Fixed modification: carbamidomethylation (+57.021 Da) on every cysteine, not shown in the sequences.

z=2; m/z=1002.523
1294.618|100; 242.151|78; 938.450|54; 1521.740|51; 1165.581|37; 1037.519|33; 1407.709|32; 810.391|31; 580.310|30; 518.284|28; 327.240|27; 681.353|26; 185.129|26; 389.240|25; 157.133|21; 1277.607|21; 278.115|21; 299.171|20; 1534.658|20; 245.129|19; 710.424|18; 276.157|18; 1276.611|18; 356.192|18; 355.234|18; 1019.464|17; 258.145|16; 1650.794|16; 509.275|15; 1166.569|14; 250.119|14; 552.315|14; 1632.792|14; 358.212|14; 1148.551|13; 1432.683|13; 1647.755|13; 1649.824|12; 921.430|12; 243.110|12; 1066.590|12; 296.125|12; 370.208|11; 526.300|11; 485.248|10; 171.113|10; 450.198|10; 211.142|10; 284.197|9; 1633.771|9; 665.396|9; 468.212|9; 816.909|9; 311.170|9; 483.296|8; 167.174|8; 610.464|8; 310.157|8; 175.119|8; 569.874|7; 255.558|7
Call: ALGLQNIEQVQEYEIEK - high
Mods: none
Matched intensity: 71%
Bonds covered: 14 of 16
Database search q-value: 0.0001
Order not shown by the fragments: A1-L2, E16-K17
Matched peaks:
- y2, 276.16
- y3, 389.24
- y4, 518.28
- y5, 681.35
- y6, 810.39
- y7, 938.45
- y8, 1037.52
- y9, 1165.58
- y10, 1294.62
- y11, 1407.71
- y12, 1521.74
- y13, 1649.82
- b2, 185.13
- b3, 242.15
- b4, 355.23
- b5, 483.30
- b7, 710.42
- b10, 1066.59
- y2-H2O, 258.15
- y7-NH3, 921.43
- y9-NH3, 1148.55
- y10-H2O, 1276.61
- y10-NH3, 1277.61
- y13-NH3, 1632.79
- b6-NH3, 580.31
- a2, 157.13
- a4, 327.24
- internal LG, 171.11
- internal QN, 243.11
- internal LGL, 284.20
- internal GLQ, 299.17
- internal LQN, 356.19

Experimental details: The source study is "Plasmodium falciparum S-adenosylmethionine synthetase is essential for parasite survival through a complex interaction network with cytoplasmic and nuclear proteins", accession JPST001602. Experimental condition: organism: Plasmodium falciparum; strain: NF54; extract: streptavidin pull-down of biotinylated proteins; method: nanoLC-MS/MS Orbitrap Exploris 480 DDA positive mode. Proteins were proteolysed with trypsin. Fragmentation = HCD.